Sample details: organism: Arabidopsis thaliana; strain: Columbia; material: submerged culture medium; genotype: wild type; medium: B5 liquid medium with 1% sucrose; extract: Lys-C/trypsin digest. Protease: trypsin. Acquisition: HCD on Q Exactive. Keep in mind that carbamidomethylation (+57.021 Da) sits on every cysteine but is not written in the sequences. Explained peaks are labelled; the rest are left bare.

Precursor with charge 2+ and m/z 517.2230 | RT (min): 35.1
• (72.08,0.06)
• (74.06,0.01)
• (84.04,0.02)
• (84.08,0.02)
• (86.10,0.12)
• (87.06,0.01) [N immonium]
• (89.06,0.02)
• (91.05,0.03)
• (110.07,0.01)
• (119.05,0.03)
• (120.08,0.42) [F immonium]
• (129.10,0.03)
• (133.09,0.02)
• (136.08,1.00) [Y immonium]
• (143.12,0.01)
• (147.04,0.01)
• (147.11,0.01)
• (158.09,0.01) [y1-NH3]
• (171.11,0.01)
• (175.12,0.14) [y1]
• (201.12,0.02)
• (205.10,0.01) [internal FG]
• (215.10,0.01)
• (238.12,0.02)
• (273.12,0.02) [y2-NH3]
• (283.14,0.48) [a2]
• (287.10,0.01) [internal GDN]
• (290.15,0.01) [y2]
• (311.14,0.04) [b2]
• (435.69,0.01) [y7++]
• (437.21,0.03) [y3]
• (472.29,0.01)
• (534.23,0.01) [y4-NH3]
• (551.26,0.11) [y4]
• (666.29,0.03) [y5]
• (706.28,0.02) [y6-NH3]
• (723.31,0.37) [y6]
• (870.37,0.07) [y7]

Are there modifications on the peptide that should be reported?
No reportable modification.

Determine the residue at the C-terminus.
R, arginine.

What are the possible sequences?
1) YFGDNFDR (confidence 0.99)

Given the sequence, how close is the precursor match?
The deviation from the calculated m/z of 517.2223 is +1.3 ppm.

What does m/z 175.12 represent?
m/z 175.12 represents y1, namely the last residue (R), charge 1+.